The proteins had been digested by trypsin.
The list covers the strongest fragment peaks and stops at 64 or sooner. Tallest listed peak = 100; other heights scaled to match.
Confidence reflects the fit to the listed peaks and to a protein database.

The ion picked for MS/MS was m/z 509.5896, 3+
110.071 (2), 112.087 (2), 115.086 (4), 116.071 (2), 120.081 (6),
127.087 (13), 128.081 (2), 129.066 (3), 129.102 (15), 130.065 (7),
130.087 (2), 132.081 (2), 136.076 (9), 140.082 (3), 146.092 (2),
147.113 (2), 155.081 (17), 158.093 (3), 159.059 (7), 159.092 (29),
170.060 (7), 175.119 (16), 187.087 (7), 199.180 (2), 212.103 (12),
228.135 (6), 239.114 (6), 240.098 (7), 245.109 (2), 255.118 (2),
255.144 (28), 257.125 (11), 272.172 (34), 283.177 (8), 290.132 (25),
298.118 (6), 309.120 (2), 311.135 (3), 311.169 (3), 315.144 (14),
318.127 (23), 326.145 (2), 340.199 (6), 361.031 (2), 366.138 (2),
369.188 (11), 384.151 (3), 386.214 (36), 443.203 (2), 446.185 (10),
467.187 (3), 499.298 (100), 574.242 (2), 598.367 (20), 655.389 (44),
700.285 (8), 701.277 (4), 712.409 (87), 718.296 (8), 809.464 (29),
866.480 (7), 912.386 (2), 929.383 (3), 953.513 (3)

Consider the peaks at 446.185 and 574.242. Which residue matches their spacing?
A gap of 128.057 fits glutamine (Q), residue mass 128.059.

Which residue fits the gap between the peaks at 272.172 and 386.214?
For a gap of 114.042, the match is asparagine (N), with residue mass 114.043.

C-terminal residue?
Arginine (R).

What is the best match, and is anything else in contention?
MWQQSGPGGVINPR [0.99]

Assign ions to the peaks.
112.087,imm R-NH3
127.087,internal GP-CO
155.081,internal GP
158.093,y1-NH3
159.092,imm W
175.119,y1
212.103,internal NP
228.135,internal IN
255.144,y2-NH3
257.125,internal QQ
272.172,y2
290.132,a2
311.169,internal PGGV
315.144,internal WQ
318.127,b2
369.188,y3-NH3
386.214,y3
443.203,internal WQQ
446.185,b3
499.298,y4
574.242,b4
598.367,y5
655.389,y6
700.285,b6-H2O
701.277,b6-NH3
712.409,y7
718.296,b6
809.464,y8
866.480,y9
953.513,y10

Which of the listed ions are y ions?
y1, y2, y3, y4, y5, y6, y7, y8, y9 and y10.

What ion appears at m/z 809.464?
The ion observed at m/z 809.464 is y8. It represents the last 8 residues (PGGVINPR), charge 1+.

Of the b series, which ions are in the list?
b2, b3, b4 and b6.

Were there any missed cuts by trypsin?
Missed sites: 0.